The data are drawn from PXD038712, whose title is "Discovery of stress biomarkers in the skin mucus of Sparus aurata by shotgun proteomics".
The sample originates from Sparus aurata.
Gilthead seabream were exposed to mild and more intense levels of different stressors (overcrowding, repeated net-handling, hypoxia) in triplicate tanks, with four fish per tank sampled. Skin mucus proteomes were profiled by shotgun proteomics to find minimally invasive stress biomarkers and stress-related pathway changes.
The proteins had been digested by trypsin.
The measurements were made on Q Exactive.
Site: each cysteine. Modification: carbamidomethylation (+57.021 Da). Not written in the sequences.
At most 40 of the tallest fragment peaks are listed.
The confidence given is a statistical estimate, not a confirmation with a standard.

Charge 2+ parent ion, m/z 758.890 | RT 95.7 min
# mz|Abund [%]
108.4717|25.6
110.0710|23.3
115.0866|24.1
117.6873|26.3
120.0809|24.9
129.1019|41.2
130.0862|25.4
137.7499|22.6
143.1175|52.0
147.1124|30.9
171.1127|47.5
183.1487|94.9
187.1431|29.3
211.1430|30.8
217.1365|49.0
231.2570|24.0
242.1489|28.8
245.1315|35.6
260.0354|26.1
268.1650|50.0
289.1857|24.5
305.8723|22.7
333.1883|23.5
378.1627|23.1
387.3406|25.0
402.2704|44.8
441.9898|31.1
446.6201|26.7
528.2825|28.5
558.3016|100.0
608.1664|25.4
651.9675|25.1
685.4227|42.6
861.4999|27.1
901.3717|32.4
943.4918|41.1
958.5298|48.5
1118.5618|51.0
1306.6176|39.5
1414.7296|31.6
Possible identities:
- PLGMCCISPVLAAK 99%
PTMs: only the fixed ones; Calculated mass: 1515.7612 Da; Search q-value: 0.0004; From protein: Si:ch211-153b23.5 (si:ch211-153b23.5, A0A671W9C1); Taxon: Sparus aurata
Matched peaks:
mz,ion
147.1124,y1 +K
289.1857,y3 +AA
402.2704,y4 +L
685.4227,y7 +SPV
958.5298,y9 +CI
1118.5618,y10 +C
1306.6176,y12 +GM
211.1430,b2 +PL
268.1650,b3 +G
129.1019,y1-H2O
130.0862,y1-NH3
901.3717,b8-H2O
183.1487,a2